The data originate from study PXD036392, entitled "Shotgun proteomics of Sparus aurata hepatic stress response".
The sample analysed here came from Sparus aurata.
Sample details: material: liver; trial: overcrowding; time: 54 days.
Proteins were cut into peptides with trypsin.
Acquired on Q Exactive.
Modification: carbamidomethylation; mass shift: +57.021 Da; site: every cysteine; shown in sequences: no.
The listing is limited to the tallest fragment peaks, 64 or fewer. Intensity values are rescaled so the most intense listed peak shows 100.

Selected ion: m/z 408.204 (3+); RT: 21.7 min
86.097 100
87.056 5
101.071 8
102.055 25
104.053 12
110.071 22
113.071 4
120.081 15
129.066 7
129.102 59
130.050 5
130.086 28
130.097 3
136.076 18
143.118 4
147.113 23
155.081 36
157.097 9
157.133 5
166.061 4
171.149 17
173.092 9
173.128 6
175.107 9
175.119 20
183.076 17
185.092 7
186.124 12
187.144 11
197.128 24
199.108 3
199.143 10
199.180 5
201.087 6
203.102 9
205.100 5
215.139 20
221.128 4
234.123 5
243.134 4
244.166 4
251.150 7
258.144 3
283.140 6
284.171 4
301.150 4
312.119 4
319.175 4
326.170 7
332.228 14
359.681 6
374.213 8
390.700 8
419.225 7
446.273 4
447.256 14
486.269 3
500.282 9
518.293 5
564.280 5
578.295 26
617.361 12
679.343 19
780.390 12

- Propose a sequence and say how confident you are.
  EAEITTMDGKK
Estimated probability: 0.99

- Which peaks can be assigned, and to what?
  imm(L/I) (86.097) | y1-H2O (129.102) | y1-NH3 (130.086) | y5 (578.295) | a1 (102.055) | internal-IT-H2O (197.128) | y1 (147.113) | internal-IT (215.139) | y6 (679.343) | b2-H2O (183.076) | y4 (447.256) | y3 (332.228) | y7 (780.390) | imm(M) (104.053) | internal-GK (186.124) | internal-IT-CO (187.144) | internal-TT-CO (175.107) | internal-TT (203.102) | a2 (173.092) | y7++ (390.700) | internal-TT-H2O (185.092) | b2 (201.087) | internal-DGK (301.150) | b3-H2O (312.119) | internal-EI (243.134)

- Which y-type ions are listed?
  y1, y3, y4, y5, y6 and y7.

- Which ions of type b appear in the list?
  b2.

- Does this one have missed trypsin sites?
  missed=1; after K10.